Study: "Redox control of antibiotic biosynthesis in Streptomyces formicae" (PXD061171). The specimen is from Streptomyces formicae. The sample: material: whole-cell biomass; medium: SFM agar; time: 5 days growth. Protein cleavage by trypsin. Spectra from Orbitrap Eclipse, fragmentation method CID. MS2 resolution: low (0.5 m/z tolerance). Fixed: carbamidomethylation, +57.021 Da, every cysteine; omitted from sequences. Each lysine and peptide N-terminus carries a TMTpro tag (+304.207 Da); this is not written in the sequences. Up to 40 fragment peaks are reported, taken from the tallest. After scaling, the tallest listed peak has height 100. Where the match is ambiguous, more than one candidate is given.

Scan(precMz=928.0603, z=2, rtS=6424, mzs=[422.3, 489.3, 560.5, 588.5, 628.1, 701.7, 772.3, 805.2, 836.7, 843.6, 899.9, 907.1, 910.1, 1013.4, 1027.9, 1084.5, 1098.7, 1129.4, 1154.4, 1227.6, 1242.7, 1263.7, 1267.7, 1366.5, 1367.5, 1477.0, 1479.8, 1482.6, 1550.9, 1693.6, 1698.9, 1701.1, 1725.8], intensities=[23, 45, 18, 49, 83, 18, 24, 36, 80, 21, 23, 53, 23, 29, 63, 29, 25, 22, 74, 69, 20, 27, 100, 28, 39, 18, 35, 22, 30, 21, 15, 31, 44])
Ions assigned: [(628.1, "y(5)+"), (1154.4, "y(11)+"), (1267.7, "y(12)+ +L"), (1366.5, "y(13)+ +V"), (1479.8, "y(14)+ +L"), (489.3, "b(2)+ +AL"), (588.5, "b(3)+ +V"), (701.7, "b(4)+ +L"), (772.3, "b(5)+ +A"), (843.6, "b(6)+ +A"), (1027.9, "b(8)+ +IA"), (1098.7, "b(9)+ +A"), (1227.6, "b(10)+ +E"), (560.5, "a(3)+")]
Sequence: ALVLAAIAAEPGWLR
Posterior probability: 80%
Next best: ALVLAALAAEPGWLR (20%)
The sequence fits with Ile and with Leu.
Precursor neutral mass: 1854.106 Da